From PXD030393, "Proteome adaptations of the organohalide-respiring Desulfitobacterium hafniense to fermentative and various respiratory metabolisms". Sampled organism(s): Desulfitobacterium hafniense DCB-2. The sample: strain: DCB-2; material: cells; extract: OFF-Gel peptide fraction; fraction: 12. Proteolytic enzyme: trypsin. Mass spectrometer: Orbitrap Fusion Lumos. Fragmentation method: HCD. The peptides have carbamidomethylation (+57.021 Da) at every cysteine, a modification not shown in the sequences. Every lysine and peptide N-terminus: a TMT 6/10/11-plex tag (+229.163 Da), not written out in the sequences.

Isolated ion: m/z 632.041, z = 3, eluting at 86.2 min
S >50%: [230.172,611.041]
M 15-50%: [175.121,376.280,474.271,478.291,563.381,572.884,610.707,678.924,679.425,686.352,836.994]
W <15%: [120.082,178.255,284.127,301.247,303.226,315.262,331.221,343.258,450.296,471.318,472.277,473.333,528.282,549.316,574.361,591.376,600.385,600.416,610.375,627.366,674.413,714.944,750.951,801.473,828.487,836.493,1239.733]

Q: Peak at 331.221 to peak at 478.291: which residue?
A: The peaks are 147.070 apart, matching phenylalanine (F) with residue mass 147.068.

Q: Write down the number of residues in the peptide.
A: Peptide length = 12 residues.

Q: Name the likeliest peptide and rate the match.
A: TFIM[Oxidation]LKPDAVQ[Deamidated]R
Reliability: 0.95
Other candidates: nothing close

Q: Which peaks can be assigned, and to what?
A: y1 +R at 175.12; y4 +AVQ[Deamidated] at 474.27; y6 +PD at 686.35; b1 +T at 331.22; b2 +F at 478.29; b3 +I at 591.38; y9-CH4SO at 1239.73; b4-CH4SO at 674.41; a1 at 303.23; a2 at 450.30; a3 at 563.38; parent-CH4SO^3+ at 610.71; internal PDA at 284.13; immonium F at 120.08; intact tag at 230.17